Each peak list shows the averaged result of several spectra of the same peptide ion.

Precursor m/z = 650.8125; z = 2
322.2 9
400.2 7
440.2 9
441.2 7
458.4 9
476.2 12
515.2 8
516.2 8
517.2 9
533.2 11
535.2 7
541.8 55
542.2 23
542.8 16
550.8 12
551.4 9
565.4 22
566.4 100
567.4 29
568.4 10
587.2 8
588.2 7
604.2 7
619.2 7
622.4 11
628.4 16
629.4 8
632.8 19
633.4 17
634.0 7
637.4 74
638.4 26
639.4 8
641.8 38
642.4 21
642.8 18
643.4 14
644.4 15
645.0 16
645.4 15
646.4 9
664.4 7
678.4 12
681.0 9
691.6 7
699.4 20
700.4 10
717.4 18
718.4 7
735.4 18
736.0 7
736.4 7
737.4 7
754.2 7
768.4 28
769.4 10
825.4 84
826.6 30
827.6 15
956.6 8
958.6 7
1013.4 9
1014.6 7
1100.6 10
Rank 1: ISSGMGMAPFFR
Probability correct: 99%
Next best: none in contention
Matched intensity: 56%
Cleavages seen: 8 of 11
Residues whose order the peaks leave open: I1-S2, P9-F10, F11-R12
Fragment matches:
y4 566.4
y7 825.4
y5 637.4
y10-H2O²⁺ 541.8
precursor-H2O²⁺ 641.8
y7 13C 826.6
y4 13C 567.4
y6 768.4
y5 13C 638.4
b8 735.4
b8-H2O 717.4
b5 476.2
y10²⁺ 550.8
b6 533.2
y6 13C 769.4
y10 1100.6
y2 322.2
y9 1013.4
b6-H2O 515.2
y8 956.6
b8-H2O 13C 718.4
b7 664.4

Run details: The sample was taken from Danio rerio. The spectra were recorded with CID fragmentation. Fragment masses are of low resolution, good to about 0.5 m/z.